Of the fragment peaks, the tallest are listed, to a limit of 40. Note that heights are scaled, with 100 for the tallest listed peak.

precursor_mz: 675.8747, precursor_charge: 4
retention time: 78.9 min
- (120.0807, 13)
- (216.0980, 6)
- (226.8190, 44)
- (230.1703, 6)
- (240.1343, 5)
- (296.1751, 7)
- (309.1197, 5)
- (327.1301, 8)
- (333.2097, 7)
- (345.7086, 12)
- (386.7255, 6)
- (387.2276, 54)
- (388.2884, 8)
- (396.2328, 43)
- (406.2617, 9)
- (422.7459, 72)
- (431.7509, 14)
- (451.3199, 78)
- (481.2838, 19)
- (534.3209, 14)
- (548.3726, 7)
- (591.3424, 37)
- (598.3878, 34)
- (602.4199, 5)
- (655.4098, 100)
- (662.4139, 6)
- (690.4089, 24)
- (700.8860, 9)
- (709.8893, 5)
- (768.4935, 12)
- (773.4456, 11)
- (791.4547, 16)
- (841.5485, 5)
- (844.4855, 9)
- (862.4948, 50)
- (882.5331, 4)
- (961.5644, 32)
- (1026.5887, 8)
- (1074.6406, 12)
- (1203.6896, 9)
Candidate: (+304.21)-TQGVTAVIENTAGQGSNLGFK(+304.21) (confidence 99%)
Modified residues: a TMTpro tag on the N-terminus and a TMTpro tag on K21
Molecular formula: C105[13C]14H196N28[15N]4O38
Precursor mass error: -1.6 ppm
Intensity explained: 59%
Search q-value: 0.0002
Order not fixed by the main ion series: N10-Q14, G15-S16
Fragment assignments: y1 (451.3199), y2 (598.3878), y3 (655.4098), y4 (768.4935), y5 (882.5331), y7 (1026.5887), b1 (406.2617), b2 (534.3209), b3 (591.3424), b4 (690.4089), b5 (791.4547), b6 (862.4948), b7 (961.5644), b8 (1074.6406), b9 (1203.6896), b5-H2O (773.4456), b6-H2O (844.4855), a4 (662.4139), NT internal (216.0980), imm. F (120.0807)

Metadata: The sample was digested using trypsin. Recorded on Orbitrap Fusion Lumos.